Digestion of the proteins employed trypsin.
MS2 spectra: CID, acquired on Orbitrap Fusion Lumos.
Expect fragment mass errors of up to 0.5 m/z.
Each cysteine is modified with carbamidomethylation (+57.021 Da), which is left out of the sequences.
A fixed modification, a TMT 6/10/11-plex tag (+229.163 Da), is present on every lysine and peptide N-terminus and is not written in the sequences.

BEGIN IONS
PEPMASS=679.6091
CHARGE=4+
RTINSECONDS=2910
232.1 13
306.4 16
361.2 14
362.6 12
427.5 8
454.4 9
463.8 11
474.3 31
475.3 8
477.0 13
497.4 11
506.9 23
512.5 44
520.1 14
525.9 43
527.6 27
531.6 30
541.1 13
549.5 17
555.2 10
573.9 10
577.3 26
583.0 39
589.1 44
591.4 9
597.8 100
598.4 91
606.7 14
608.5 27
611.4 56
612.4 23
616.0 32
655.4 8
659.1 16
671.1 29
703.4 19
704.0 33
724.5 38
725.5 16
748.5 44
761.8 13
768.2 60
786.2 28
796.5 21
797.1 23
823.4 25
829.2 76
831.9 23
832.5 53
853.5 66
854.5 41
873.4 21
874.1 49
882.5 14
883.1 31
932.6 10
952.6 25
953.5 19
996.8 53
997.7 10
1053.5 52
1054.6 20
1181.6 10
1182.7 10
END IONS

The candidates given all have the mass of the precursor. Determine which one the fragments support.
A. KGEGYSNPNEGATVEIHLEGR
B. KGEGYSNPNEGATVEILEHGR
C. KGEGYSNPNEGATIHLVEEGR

Selected: A, KGEGYSNPNEGATVEIHLEGR.

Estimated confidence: high
Ions assigned:
597.8,b7++
853.5,y7
768.2,b10++
611.4,y5
996.8,b15++
1053.5,y9 or b16++
748.5,b17+++
854.5,y7 13C
724.5,y6
474.3,y4
527.6,y9++
952.6,y8
612.4,y5 13C
831.9,b12++
796.5,b11++
703.4,b9++
953.5,y8 13C
725.5,y6 13C
306.4,y5++
361.2,y3
882.5,b13++
232.1,y2
541.1,b6++
477.0,y8++
497.4,b5++
1181.6,y11
591.4,y11++
475.3,y4 13C
427.5,y7++